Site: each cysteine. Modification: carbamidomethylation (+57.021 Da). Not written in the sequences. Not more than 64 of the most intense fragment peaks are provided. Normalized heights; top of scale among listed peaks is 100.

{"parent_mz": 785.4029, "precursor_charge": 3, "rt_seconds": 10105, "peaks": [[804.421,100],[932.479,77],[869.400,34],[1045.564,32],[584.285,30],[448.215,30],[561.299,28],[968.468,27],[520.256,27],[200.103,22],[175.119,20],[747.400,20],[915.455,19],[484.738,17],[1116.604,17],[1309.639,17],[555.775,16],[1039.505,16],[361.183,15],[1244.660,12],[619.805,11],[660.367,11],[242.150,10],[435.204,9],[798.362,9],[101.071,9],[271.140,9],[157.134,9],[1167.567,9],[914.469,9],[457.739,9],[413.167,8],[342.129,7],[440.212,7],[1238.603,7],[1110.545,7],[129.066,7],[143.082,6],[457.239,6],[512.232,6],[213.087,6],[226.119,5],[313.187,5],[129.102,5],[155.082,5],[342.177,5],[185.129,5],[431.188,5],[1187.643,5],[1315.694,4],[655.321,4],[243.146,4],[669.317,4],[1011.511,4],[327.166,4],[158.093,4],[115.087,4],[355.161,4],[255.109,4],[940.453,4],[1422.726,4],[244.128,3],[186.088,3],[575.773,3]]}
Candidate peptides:
1) KDVNPDEAVAAGAAIQGSVLSGER - 99%
Modifications: none | Molecular formula: C98H164N30O37 | Theoretical neutral mass: 2353.1874 Da | Share of listed intensity explained: 96% | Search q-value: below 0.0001 | Protein: Chaperone protein DnaK (dnaK, Q7WGI4) | Protein's organism: Bordetella bronchiseptica
Explained peaks: 101.071 imm. Q, 115.087 AA-28 internal, 129.066 AG internal, 143.082 AA internal, 157.134 AI-28 internal, 158.093 y_1-17, 175.119 y_1, 185.129 AI internal, 186.088 QG internal, 200.103 AAG internal, 213.087 PD internal, 226.119 b_2-18, 242.150 IQ internal, 244.128 b_2, 271.140 AAGA internal, 313.187 AIQ internal, 342.129 PDE internal, 361.183 y_3, 413.167 PDEA internal, 431.188 y_4-17, 435.204 b_8^2, 440.212 b_4-17, 448.215 y_4, 457.239 b_4, 457.739 y_9-18^2, 484.738 b_9^2, 512.232 PDEAV internal, 520.256 b_10^2, 555.775 b_11^2, 561.299 y_5, 575.773 b_12-17^2, 584.285 b_12^2, 619.805 b_13^2, 655.321 b_14^2, 660.367 y_6, 669.317 b_6, 747.400 y_7, 798.362 b_7, 804.421 y_8, 869.400 b_8, 914.469 y_9-18, 915.455 y_9-17, 932.479 y_9, 968.468 b_9, 1011.511 a_10, 1039.505 b_10, 1045.564 y_10, 1110.545 b_11, 1116.604 y_11, 1167.567 b_12, 1187.643 y_12, 1238.603 b_13, 1244.660 y_13, 1309.639 b_14, 1315.694 y_14, 1422.726 b_15

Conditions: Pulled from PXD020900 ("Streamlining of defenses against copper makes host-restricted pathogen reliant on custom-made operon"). The analysed material came from Bordetella bronchiseptica. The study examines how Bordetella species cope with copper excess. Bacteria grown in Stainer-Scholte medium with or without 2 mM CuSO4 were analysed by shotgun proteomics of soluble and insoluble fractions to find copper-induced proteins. French press lysis; ultracentrifugation into soluble and insoluble fractions; short SDS-PAGE stacking, one gel slice per sample, in-gel trypsin digestion; nanoLC C18 500 mm, 170 min gradient; Q Exactive HCD top-15 DDA. The sample: material: cells; medium: Stainer-Scholte medium. The proteins were cleaved with trypsin. The measurements were made on Q Exactive.